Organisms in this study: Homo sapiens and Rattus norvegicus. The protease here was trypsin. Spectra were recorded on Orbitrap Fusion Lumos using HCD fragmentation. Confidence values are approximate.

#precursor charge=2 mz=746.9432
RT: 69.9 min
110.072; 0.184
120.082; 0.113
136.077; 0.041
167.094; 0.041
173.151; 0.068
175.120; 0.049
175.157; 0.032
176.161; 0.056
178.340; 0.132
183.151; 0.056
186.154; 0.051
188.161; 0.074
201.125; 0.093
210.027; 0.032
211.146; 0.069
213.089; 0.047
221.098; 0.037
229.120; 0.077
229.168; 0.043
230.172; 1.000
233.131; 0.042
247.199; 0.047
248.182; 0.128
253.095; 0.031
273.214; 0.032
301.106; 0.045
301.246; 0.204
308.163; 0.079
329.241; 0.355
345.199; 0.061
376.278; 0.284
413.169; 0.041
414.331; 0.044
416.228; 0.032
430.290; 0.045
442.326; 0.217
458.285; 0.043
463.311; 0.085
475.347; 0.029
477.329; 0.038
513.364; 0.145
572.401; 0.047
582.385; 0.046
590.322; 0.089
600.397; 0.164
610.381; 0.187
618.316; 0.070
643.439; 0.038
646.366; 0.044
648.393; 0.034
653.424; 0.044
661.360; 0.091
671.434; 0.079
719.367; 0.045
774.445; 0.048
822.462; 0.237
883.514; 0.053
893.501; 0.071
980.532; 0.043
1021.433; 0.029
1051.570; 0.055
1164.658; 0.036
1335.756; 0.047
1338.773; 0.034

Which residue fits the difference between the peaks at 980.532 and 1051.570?
The residue mass of alanine (A) is 71.037, which matches the gap of 71.038.

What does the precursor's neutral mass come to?
Applying (m/z − 1.00728) × 2 yields 1491.872 Da.

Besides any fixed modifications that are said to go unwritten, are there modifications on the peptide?
Yes. Modification entry: a TMT 6/10/11-plex tag on the N-terminus and a TMT 6/10/11-plex tag on K10.

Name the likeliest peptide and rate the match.
[TMT6plex]-VLASAPDFSK[TMT6plex] [very high, 99%]

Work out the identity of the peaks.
{"120.082": "imm F", "213.089": "int(PD)", "230.172": "tag ion", "301.246": "a1", "329.241": "b1", "376.278": "y1", "414.331": "a2", "442.326": "b2", "463.311": "y2", "513.364": "b3", "572.401": "a4", "582.385": "b4-H2O", "600.397": "b4", "610.381": "y3", "643.439": "a5", "653.424": "b5-H2O", "671.434": "b5", "822.462": "y5", "883.514": "b7", "893.501": "y6", "980.532": "y7", "1051.570": "y8", "1164.658": "y9"}

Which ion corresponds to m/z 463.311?
Peak m/z 463.311 -> y2: the last 2 residues (SK), charge 1+.

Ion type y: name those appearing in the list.
y1, y2, y3, y5, y6, y7, y8 and y9.

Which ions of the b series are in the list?
b1, b2, b3, b4, b5 and b7.

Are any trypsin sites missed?
No.